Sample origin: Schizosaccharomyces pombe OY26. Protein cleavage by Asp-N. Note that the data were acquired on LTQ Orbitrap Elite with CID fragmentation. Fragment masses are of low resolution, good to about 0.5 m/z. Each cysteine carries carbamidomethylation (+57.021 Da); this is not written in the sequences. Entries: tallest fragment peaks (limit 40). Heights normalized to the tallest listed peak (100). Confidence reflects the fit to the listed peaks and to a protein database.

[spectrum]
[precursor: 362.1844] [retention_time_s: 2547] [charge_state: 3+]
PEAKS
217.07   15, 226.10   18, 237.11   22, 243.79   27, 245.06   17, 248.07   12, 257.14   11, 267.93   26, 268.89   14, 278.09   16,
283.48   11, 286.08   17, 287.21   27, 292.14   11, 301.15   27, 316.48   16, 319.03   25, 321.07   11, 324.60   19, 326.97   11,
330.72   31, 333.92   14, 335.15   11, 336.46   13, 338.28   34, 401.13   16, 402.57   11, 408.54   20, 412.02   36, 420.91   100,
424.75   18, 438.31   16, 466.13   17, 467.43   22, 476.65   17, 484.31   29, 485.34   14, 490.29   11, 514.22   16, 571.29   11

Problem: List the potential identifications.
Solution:
1) DERLSQVHT 0.99

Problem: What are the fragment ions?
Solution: y2 257.14 | y4 484.31 | y5 571.29 | y5++ 286.08 | y7++ 420.91 | b2 245.06 | b3 401.13 | b4 514.22 | b5++ 301.15 | a2 217.07